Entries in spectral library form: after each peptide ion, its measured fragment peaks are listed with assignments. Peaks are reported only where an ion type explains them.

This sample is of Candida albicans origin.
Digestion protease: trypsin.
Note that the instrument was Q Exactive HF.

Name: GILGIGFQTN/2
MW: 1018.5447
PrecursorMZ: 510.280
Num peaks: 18
120.081 30 F immonium
133.061 95 y1
143.118 100 a2
171.113 56 b2
217.082 25 y2-NH3
228.134 25 int GIG
234.108 61 y2
284.197 19 b3
313.223 31 a4
333.155 29 int GFQ
341.218 61 b4
344.156 33 y3-H2O
345.140 17 y3-NH3
362.167 14 y3
375.202 11 int GIGF
434.203 13 int GFQT
548.246 35 y5-H2O
718.351 14 y7-H2O
How sure: near certain, 99%

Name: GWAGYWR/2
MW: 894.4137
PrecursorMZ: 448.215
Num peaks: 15
136.076 5 Y immonium
158.092 2 y1-NH3
159.091 8 W immonium
175.119 7 y1
216.113 39 a2
244.108 32 b2
315.144 2 b3
344.171 6 y2-NH3
361.198 4 y2
507.235 1 y3-NH3
524.262 5 y3
564.254 1 y4-NH3
581.282 38 y4
635.292 2 y5-NH3
652.319 100 y5
How sure: near certain, 99%

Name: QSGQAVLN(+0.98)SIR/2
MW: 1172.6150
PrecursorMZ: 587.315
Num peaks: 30
175.119 15 y1
186.087 11 int GQ
188.103 9 a2
198.087 9 b2-H2O
199.071 6 b2-NH3
216.097 12 b2
255.108 4 b3-H2O
257.124 4 int GQA
273.119 18 b3
288.203 4 y2
344.156 4 int SGQA
375.234 48 y3
383.166 9 b4-H2O
384.150 34 b4-NH3
454.204 4 b5-H2O
455.187 31 b5-NH3
473.235 4 y4-NH3
490.261 52 y4
553.272 4 b6-H2O
554.256 7 b6-NH3
578.308 100 p-H2O^2
603.345 73 y5
666.357 4 b7-H2O
702.413 41 y6
773.450 46 y7
781.384 5 b8-H2O
884.479 3 y8-NH3
901.509 6 y8
958.529 36 y9
1045.561 13 y10
How sure: near certain, 99%

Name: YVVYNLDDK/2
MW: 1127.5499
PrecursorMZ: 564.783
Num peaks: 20
129.102 58 y1-H2O
130.086 3 y1-NH3
136.075 78 Y immonium
147.113 13 y1
201.123 6 int LD-CO
228.134 7 int NL
229.118 3 int LD
235.143 100 a2
262.139 11 y2
263.138 42 b2
278.113 5 int YN
362.205 3 b3
377.161 8 y3
377.184 4 int VYN
458.188 3 int NLDD
490.249 7 y4
604.292 19 y5
767.354 38 y6
866.423 89 y7
965.492 10 y8
How sure: near certain, 99%